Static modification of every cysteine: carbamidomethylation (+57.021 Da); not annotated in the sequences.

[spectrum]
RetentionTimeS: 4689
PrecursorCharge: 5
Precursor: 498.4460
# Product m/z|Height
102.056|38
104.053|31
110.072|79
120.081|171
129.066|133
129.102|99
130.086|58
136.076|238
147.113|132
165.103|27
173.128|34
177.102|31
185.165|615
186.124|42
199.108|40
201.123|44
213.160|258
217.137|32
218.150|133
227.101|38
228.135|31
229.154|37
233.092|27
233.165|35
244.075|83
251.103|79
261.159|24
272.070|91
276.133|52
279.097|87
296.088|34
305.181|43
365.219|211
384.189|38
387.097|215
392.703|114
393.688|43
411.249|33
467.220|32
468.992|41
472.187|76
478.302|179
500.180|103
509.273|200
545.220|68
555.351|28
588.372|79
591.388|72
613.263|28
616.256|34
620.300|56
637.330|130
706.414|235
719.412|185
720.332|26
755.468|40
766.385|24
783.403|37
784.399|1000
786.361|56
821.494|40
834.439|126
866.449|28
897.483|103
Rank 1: KEGDDAPESPDIHFEPVVHLEK [about even]
Observed mass: 2487.194 Da
Assigned peaks: E immonium (102.056), H immonium (110.072), F immonium (120.081), y1-18 (129.102), y1-17 (130.086), y1 (147.113), y7^2 (411.249), y4-17 (509.273), b5 (545.220), b6 (616.256), y6-18 (706.414), y7 (821.494)

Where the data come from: Digestion: trypsin. Note that fragmentation was by HCD.